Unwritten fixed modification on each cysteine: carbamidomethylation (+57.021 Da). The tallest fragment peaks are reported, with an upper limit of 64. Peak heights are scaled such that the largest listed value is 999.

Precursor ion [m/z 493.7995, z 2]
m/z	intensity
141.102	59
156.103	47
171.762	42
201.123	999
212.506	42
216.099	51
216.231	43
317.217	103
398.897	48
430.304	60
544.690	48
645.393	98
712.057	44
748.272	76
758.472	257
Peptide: LSLDQALVK, highly likely
Modified residues: none; Chemical formula: C44H79N11O14; Precursor mass error: +3.7 ppm; Intensity explained: 53%; Cleavages seen: 2 of 8; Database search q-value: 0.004
Interpreted peaks:
* 201.123 = b2
* 430.304 = y4

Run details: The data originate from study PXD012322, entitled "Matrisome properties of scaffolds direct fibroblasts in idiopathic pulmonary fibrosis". The biological material was derived from Homo sapiens. The sample: clinical group: healthy. The digesting enzyme was trypsin. Measured on Q Exactive (HCD).